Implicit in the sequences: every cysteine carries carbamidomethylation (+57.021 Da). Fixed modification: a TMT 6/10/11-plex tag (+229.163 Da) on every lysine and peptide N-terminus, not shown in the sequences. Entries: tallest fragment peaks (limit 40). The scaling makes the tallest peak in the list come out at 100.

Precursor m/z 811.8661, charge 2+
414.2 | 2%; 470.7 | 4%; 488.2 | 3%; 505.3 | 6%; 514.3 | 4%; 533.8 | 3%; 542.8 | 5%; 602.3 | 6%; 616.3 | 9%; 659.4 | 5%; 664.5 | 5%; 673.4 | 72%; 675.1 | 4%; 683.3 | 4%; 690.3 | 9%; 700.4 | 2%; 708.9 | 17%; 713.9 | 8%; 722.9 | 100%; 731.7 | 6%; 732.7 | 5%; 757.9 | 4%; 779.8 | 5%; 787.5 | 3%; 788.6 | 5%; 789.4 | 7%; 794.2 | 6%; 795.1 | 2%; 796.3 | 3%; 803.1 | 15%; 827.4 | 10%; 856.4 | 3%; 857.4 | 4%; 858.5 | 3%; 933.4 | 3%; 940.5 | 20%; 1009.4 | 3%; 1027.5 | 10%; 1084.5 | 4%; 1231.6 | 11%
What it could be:
- NACDHLSGFNVC 0.99
PTMs: only the fixed ones
Formula: C64[13C]4H104N19[15N]O22S2
Precursor error: -0.2 ppm
Share of listed intensity explained: 68%
Bonds covered: 7 of 11
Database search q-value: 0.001
Organism: Homo sapiens
Cleavage: one end was not made by the enzyme
Order taken from the database: N1-D4, N10-V11
Peaks accounted for:
616.3 → b9(2+)
673.4 → b10(2+) or b4-17
683.3 → y6
690.3 → b4
722.9 → b11(2+)
796.3 → y7
803.1 → parent-18(2+)
827.4 → b5
933.4 → y8
940.5 → b6
1009.4 → b7-18
1027.5 → b7
1084.5 → b8
1231.6 → b9

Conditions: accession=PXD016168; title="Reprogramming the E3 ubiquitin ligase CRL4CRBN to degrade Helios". The sample was taken from Homo sapiens. Sample conditions: run type: fraction series; strain: Jurkat; material: cells; health: T-cell acute lymphoblastic leukemia cell line; time: 4 hours; tmt channels: vehicle (DMSO) x3, ALV1 1 µM, ALV2 1 µM; fraction: 2. The peptides result from digestion with trypsin. MS/MS on Orbitrap Fusion Lumos, fragmentation by CID. Low-resolution MS/MS; allow 0.5 m/z on fragment masses.